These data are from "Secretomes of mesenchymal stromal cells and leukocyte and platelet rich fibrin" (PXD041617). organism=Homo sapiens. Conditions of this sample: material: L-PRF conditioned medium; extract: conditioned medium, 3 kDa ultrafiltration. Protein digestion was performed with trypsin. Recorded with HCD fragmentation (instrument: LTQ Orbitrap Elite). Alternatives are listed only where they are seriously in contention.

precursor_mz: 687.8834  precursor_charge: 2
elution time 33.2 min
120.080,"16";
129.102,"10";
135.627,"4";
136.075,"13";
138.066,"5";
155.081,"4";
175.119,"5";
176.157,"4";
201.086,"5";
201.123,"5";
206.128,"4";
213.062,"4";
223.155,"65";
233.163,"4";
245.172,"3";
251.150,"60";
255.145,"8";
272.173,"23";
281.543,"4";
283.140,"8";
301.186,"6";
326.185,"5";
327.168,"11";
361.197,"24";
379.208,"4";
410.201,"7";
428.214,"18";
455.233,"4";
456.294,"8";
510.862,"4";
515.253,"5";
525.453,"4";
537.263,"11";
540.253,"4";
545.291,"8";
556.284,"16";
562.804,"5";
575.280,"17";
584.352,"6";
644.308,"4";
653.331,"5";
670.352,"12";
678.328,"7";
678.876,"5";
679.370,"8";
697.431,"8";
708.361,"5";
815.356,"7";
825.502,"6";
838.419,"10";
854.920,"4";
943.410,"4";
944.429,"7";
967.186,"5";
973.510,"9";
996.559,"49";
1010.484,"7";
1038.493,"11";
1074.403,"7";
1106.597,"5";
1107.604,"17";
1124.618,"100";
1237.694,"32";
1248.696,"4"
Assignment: HLQGNQLQALPR (firm)
Calculated mass: 1373.7528 Da | Mass error: -0.4 ppm | Explained intensity: 58% | Bonds covered: 9 of 11 | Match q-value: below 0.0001 | Protein match: Carboxypeptidase N subunit 2 (CPN2, P22792) | Protein positions: 151-162 | Specificity: one end was not made by the enzyme
Annotation: 175.119: y1 | 272.173: y2 | 456.294: y4 | 584.352: y5 | 697.431: y6 | 825.502: y7 | 996.559: y9 | 1124.618: y10 | 562.804: y10^2+ | 1237.694: y11 | 251.150: b2 | 379.208: b3 | 678.328: b6 | 255.145: y2-NH3 | 1107.604: y10-NH3 | 361.197: b3-H2O | 223.155: a2 | 678.876: prec-H2O^2+ | 679.370: prec-NH3^2+